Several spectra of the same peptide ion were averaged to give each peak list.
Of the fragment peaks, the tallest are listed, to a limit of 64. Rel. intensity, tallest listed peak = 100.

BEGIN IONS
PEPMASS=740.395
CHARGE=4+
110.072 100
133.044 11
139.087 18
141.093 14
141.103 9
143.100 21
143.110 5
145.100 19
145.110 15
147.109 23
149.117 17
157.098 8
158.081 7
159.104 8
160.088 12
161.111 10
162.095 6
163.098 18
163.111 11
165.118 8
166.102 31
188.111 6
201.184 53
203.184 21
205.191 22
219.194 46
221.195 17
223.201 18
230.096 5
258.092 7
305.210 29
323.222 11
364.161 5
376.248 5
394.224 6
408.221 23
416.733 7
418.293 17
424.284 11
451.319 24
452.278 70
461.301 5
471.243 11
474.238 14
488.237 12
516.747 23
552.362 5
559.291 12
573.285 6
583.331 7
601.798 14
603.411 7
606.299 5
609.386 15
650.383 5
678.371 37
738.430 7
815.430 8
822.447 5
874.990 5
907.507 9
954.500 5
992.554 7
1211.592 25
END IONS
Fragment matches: 451.319 y1 +K(+304.21); 552.362 y2 +T; 609.386 y3 +G; 738.430 y4 +E; 954.500 y6 +SE; 1211.592 y8 +PC(+57.02); 606.299 y8++; 822.447 y9++ +K(+304.21); 907.507 y11++ +GI; 992.554 y13++ +GI; 452.278 b1 +(+304.21)-F; 678.371 b3 +PE; 815.430 b4 +H; 408.221 b4++; 488.237 b5++ +C(+57.02); 516.747 b6++ +G; 573.285 b7++ +I; 601.798 b8++ +G; 583.331 b10+++ +IK(+304.21); 424.284 a1; 650.383 a3; 230.096 PC(+57.02)-CO internal; 258.092 PC(+57.02) internal; 364.161 PEH internal; 603.411 GIK(+304.21) internal; 110.072 imm. H; 133.044 imm. C(cam); 305.210 tag ion
Suggested sequence: (+304.21)-FPEHC(+57.02)GIGIK(+304.21)PC(+57.02)SEEGTK(+304.21) 99%
Mods: an iTRAQ 8-plex tag on the N-terminus, carbamidomethylation on C5, an iTRAQ 8-plex tag on K10, carbamidomethylation on C12 and an iTRAQ 8-plex tag on K18
Intensity explained: 48%
Cleavages seen: 14 of 17
Protein's organism: Escherichia coli
Order taken from the database: P2-E3, P11-C12, S13-E14

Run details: This one is from Escherichia coli. Fragmented using HCD.